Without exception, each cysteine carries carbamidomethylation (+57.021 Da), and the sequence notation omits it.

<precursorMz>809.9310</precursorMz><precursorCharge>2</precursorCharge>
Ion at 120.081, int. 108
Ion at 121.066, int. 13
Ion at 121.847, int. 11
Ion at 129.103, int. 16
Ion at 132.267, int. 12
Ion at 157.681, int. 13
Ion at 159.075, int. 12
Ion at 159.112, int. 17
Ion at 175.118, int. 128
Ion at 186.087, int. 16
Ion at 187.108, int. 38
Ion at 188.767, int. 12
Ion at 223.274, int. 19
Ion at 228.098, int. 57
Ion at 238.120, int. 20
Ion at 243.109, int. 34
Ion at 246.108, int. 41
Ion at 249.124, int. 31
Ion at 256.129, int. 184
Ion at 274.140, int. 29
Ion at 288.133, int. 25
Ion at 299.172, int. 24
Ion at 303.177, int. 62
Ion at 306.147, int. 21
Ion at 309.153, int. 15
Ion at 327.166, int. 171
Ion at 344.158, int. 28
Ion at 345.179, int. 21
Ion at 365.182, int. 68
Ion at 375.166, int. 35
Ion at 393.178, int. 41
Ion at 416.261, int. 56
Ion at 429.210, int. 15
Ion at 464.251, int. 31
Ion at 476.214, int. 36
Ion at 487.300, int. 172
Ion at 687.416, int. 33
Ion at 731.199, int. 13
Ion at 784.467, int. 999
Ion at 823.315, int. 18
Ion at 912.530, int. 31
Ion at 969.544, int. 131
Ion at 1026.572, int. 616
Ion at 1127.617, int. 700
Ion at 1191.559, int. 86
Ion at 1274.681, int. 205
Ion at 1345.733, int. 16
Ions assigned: 120.081 -> F immonium, 159.075 -> SA internal, 159.112 -> a2, 175.118 -> y1, 186.087 -> GQ internal, 187.108 -> b2, 228.098 -> SSA-H2O internal, 243.109 -> GGQ internal, 246.108 -> SSA internal, 249.124 -> FT internal, 256.129 -> b3-H2O, 274.140 -> b3, 288.133 -> SAF-H2O internal, 303.177 -> y2, 306.147 -> SAF internal, 327.166 -> b4-H2O, 344.158 -> TGGQ internal, 345.179 -> b4, 393.178 -> SSAF internal, 416.261 -> y3, 487.300 -> y4, 687.416 -> y6, 784.467 -> y7, 912.530 -> y8, 969.544 -> y9, 1026.572 -> y10, 1127.617 -> y11, 1274.681 -> y12, 1345.733 -> y13
Peptide: VSSAFTGGQPTVALQR
Estimated probability: 99%
Mods: none
Theoretical neutral mass: 1617.8475 Da
Precursor error: -0.0 ppm
Share of listed intensity explained: 90%
Cleavages seen: 13 of 15
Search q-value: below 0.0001
Measured neutral mass: 1617.847 Da

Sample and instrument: The sample material stems from Nitrososphaera viennensis EN76. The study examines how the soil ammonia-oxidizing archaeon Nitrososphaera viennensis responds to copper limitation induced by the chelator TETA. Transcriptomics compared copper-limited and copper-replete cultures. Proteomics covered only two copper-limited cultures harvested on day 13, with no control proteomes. The sample: strain: EN76; material: cells; treatment: copper limitation (TETA chelator); time: 13 days; extract: TRIzol protein extract. The proteins underwent trypsin digestion. Tandem mass spectra were obtained on Q Exactive Plus. Processing: isotope clusters collapsed and converted to charge 1; other peaks left as measured.